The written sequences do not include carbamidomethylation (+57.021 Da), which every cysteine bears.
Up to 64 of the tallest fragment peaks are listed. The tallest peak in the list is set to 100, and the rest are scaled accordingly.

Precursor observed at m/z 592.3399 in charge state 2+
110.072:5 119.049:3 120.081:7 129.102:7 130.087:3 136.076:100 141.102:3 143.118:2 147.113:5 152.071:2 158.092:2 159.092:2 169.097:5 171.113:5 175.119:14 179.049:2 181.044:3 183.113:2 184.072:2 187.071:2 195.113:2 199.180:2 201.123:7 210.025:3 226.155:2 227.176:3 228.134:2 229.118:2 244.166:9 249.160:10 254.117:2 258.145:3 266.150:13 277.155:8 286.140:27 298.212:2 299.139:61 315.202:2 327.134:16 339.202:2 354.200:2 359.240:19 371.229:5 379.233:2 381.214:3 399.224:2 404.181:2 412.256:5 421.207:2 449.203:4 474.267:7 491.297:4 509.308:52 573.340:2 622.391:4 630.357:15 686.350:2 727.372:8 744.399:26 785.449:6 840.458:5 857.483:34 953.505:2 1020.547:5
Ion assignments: [(147.113, "y1"), (244.166, "y2"), (315.202, "y3"), (412.256, "y4"), (509.308, "y5"), (622.391, "y6"), (785.449, "y7"), (171.113, "b2"), (286.140, "b3"), (399.224, "b4"), (129.102, "y1-H2O"), (130.087, "y1-NH3"), (226.155, "y2-H2O"), (381.214, "b4-H2O"), (143.118, "a2"), (258.145, "a3"), (371.229, "a4"), (266.150, "internal PPA"), (379.233, "internal IPPA"), (449.203, "internal GDIY"), (136.076, "Imm-Y")]
Sequences that fit:
  IGDIYIPPAPK (99%)
Calculated mass: 1182.6649 Da; Error: +0.3 ppm; Share of listed intensity explained: 46%; Cleavages seen: 9 of 10; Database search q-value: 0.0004

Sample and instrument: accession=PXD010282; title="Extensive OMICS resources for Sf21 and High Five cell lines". Species in the dataset: Spodoptera frugiperda and Trichoplusia ni. Sample details: strain: Sf21; material: cells; extract: tryptic peptides, high pH reversed-phase prefractionated; method: MaxQuant Andromeda peak list, HCD FTMS. Protease for the digest: trypsin. Peaks come from MaxQuant's processed lists, in which most multiply charged fragments are given as 1+.